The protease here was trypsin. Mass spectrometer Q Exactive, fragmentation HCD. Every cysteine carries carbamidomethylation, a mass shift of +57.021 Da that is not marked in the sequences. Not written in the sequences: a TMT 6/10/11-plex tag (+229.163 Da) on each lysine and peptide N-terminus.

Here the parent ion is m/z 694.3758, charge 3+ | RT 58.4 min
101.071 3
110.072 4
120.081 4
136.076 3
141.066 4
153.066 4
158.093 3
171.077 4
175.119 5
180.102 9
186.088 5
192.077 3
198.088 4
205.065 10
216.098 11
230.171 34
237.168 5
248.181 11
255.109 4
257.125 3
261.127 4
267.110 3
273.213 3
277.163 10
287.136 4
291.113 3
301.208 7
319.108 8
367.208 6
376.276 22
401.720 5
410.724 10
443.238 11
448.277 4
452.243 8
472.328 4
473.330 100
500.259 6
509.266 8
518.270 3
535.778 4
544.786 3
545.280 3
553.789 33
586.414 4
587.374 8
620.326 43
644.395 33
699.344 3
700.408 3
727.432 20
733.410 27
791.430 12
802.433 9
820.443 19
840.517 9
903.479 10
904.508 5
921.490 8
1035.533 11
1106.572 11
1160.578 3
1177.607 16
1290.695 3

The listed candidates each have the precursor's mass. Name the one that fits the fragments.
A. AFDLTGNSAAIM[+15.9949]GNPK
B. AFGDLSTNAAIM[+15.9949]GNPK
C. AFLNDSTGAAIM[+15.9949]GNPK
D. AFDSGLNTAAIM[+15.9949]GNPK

Best fit: B

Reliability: near certain
Fragment matches: [(120.081, "imm. F"), (158.093, "internal NA-28"), (186.088, "internal NA"), (198.088, "internal TN-18"), (205.065, "internal M[+15.9949]G"), (216.098, "internal TN"), (230.171, "tag ion"), (237.168, "y2(2+)"), (257.125, "internal NAA"), (261.127, "internal IM[+15.9949]"), (273.213, "a1"), (287.136, "internal TNA"), (301.208, "b1"), (319.108, "internal M[+15.9949]GN"), (376.276, "y1"), (448.277, "b2"), (473.330, "y2"), (587.374, "y3"), (620.326, "b4"), (644.395, "y4"), (727.432, "y5-64"), (733.410, "b5"), (791.430, "y5"), (802.433, "b6-18"), (820.443, "b6"), (840.517, "y6-64"), (903.479, "b7-18"), (904.508, "y6"), (921.490, "b7"), (1035.533, "b8"), (1106.572, "b9"), (1160.578, "b10-17"), (1177.607, "b10"), (1290.695, "b11")]